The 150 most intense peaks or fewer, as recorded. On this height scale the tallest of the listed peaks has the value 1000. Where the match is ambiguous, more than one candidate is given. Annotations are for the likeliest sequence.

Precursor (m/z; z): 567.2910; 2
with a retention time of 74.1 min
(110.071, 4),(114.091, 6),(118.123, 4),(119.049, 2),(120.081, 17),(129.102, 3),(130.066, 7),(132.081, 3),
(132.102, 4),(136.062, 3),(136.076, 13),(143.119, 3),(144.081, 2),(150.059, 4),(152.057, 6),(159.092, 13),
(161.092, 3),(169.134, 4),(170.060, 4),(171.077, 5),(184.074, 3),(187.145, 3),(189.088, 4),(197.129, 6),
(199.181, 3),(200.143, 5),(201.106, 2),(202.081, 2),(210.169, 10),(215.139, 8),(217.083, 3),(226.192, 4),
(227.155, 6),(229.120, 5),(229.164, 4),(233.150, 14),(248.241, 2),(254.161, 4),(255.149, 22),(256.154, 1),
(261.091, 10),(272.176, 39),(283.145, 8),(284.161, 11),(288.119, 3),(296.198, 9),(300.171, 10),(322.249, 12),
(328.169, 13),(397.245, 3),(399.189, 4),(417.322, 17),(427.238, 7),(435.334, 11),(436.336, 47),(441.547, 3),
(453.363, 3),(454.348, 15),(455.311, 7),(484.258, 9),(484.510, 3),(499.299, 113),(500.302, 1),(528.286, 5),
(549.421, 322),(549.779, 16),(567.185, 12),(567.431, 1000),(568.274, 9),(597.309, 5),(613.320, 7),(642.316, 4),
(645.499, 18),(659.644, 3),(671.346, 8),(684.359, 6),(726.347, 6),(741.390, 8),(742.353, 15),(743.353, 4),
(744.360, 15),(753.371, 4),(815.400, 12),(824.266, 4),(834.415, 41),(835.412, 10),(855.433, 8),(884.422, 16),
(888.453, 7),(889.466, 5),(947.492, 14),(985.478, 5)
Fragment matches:
  499.30 y4
  671.35 y6
  834.42 y7
  947.49 y8
  300.17 b2
  888.45 b7
  229.12 y2-NH3
  597.31 y5-NH3
  272.18 a2
  136.08 immonium Y
  159.09 immonium W
  500.30 y4 isotope
  835.41 y7 isotope
Rank 1: WLYGDPRQV
Confidence: 0.99
Modified residues: none
Species: Homo sapiens
Precursor neutral mass: 1132.567 Da

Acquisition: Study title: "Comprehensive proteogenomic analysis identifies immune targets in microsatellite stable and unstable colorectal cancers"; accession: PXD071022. Organism of origin: Homo sapiens. Sample conditions: material: primary tumor tissue (rectum); clinical group: rectum adenocarcinoma; extract: HLA class I peptides (W6/32 immunoprecipitation). The experiment did not involve protease digestion of the sample. These spectra were measured on Orbitrap Ascend.